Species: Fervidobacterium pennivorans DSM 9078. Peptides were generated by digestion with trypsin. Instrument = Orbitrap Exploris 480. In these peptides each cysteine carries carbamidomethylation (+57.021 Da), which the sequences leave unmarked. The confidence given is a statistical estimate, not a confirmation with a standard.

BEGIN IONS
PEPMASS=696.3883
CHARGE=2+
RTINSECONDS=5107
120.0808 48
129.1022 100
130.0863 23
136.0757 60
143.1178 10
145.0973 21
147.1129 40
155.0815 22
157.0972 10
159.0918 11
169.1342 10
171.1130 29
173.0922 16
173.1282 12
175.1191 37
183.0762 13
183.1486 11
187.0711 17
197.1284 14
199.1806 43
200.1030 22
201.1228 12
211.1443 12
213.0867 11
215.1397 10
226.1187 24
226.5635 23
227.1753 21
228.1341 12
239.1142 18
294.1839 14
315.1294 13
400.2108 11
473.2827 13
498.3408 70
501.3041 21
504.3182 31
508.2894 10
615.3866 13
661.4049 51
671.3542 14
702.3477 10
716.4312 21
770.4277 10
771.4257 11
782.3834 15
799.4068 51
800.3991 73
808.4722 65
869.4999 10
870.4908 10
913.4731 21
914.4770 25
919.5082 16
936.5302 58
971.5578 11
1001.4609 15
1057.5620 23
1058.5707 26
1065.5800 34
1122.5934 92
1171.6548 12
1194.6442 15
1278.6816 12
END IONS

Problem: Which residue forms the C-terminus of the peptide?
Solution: Arginine (R)

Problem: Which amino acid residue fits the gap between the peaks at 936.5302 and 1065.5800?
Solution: With a residue mass of 129.0426, glutamate (E) matches the gap of 129.0498.

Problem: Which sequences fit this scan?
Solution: LGVGEQFYPLLR
Certainty: 99%

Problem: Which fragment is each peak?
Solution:
imm F	120.0808
imm Y	136.0757
a(2)	143.1178
b(2)	171.1130
y(1)	175.1191
int GEQ	315.1294
y(4)	498.3408
y(5)	661.4049
y(6)	808.4722
y(7)-NH3	919.5082
y(7)	936.5302
y(8)	1065.5800
y(9)	1122.5934
y(11)	1278.6816
Probable co-eluting peptide: HTVIGYEILSTVEHPLFK [z=3] - y(1) 147.1129, b(2) 239.1142, y(2) 294.1839, y(4) 504.3182, b(5) 508.2894, b(6) 671.3542, b(7) 800.3991, b(8) 913.4731, y(9) 1057.5620